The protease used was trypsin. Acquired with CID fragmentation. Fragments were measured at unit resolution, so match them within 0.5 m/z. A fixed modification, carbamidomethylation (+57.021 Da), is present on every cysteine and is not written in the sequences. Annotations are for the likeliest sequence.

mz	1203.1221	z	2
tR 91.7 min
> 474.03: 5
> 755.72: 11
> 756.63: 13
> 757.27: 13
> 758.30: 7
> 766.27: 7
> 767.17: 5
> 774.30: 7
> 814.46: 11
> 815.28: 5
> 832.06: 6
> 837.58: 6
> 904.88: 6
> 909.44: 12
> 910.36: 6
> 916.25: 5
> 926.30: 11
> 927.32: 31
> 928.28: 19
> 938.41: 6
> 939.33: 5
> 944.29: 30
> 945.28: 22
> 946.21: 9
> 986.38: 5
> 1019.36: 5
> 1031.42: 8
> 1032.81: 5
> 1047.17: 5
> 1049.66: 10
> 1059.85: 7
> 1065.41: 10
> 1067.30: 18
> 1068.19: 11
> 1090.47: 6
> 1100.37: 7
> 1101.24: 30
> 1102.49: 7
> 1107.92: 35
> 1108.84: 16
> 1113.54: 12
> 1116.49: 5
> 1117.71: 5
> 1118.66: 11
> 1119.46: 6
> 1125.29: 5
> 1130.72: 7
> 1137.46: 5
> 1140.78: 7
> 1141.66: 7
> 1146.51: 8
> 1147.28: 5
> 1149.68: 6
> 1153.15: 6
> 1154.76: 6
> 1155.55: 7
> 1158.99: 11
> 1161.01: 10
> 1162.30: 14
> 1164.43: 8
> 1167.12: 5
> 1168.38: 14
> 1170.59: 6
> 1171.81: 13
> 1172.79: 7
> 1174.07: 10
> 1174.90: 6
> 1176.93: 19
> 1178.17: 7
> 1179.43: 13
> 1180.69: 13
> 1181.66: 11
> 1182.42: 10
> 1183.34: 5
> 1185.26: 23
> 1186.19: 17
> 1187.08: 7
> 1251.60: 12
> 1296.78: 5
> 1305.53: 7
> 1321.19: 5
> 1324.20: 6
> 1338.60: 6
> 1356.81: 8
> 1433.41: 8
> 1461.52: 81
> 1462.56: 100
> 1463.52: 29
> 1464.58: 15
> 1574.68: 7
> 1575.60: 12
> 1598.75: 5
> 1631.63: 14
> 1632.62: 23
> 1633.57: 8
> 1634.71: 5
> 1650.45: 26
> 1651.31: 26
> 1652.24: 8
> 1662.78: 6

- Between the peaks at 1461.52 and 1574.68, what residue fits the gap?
  The spacing of 113.16 matches leucine or isoleucine (L/I), whose residue mass is 113.08.

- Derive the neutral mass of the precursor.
  First m/z − 1.00728, then × 2: 2404.230 Da.

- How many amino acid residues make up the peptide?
  Its length is 23 residues.

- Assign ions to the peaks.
  474.03 (y4) | 757.27 (b8-NH3) | 758.30 (b8-NH3 13C) | 766.27 (y6) | 774.30 (b8) | 916.25 (a10) | 926.30 (b10-H2O) | 927.32 (b10-NH3) | 928.28 (b10-NH3 13C) | 938.41 (y8) | 944.29 (b10) | 945.28 (b10 13C) | 1067.30 (y9) | 1068.19 (y9 13C) | 1137.46 (b12-NH3) | 1251.60 (y11) | 1338.60 (b14) | 1461.52 (y13) | 1574.68 (y14) | 1631.63 (y15)

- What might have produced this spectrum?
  {"NIGFAEAAGLPLAIETAYEGLER": 0.99}

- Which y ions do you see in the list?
  y4, y6, y8, y9, y11, y13, y14 and y15.

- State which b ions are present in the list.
  b8, b10 and b14.